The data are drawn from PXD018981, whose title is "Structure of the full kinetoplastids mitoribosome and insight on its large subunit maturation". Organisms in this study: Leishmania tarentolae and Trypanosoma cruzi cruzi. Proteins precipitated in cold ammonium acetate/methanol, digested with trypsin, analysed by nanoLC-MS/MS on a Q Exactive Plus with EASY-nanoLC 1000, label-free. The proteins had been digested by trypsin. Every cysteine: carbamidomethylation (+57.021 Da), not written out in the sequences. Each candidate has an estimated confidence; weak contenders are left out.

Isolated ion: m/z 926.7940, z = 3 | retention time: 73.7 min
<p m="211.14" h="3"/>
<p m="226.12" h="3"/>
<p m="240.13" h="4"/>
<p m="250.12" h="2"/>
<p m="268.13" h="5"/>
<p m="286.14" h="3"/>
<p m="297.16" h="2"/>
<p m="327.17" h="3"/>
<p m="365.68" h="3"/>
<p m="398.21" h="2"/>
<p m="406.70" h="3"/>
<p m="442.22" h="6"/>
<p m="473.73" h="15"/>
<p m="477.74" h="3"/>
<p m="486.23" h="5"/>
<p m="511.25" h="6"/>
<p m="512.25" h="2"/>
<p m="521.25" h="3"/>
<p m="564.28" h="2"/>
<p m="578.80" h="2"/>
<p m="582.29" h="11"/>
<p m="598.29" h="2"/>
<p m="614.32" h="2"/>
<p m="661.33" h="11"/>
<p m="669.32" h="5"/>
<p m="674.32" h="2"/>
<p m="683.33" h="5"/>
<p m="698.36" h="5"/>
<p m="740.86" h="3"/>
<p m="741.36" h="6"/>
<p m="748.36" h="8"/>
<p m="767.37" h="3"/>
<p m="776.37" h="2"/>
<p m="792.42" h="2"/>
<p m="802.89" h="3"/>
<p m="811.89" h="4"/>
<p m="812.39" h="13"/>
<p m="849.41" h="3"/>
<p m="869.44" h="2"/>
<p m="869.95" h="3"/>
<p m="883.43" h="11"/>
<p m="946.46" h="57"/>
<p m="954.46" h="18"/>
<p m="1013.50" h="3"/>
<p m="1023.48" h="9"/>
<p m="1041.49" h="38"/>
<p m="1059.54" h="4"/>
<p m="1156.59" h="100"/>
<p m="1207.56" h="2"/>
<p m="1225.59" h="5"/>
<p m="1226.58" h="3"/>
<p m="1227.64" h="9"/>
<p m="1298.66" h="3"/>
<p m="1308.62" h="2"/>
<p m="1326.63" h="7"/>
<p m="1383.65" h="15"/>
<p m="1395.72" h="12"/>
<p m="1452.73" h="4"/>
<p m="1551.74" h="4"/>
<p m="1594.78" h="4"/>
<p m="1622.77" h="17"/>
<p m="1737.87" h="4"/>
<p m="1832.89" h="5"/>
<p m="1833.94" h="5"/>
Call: RAEEPSAAAASPSTGPAAPIPTSPSTSGGR (0.99)
Mods: none
Monoisotopic mass: 2777.3580 Da
Cleavages seen: 18 of 29
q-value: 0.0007
Residues whose order the peaks leave open: R1-E4, P5-A7, P12-S13, S25-R30
Marked peaks: 1156.59 (y12+) | 946.46 (y10+) | 1041.49 (b11+) | 954.46 (b10+) | 1622.77 (b18+) | 1383.65 (b15+) | 473.73 (y10++) | 812.39 (b8+) | 1395.72 (y15+) | 883.43 (b9+) | 661.33 (y7+) | 1227.64 (y13+) | 1023.48 (b11-H2O+) | 748.36 (y8+) | 1326.63 (b14+) | 442.22 (b9++) | 511.25 (int PSTGPA) | 741.36 (b7+) | 683.33 (b15-H2O++) | 1225.59 (b13+) | 1832.89 (b20+) | 698.36 (y15++) | 486.23 (b4+) | 268.13 (int PST-H2O) | 811.89 (b18++) | 1059.54 (y11+) | 1594.78 (a18+) | 1737.87 (y19+) | 1452.73 (y16+) | 240.13 (int PAA) | 1551.74 (b17+) | 406.70 (b8++) | 802.89 (b18-H2O++) | 1298.66 (y14+) | 327.17 (int PSAA) | 767.37 (b17-H2O++) | 740.86 (b16++) | 1013.50 (a11+) | 211.14 (int PI) | 849.41 (y9+) | 869.95 (y19++ 13C) | 226.12 (int GPA) | 365.68 (y8-H2O++) | 477.74 (b10++) | 286.14 (int PST) | 521.25 (b11++) | 1207.56 (b13-H2O+) | 776.37 (b17++) | 512.25 (b11-H2O++) | 564.28 (y6+) | 297.16 (int GPAA) | 614.32 (y13++) | 869.44 (y19++) | 1308.62 (b14-H2O+) | 398.21 (int PSAAA) | 578.80 (y12++)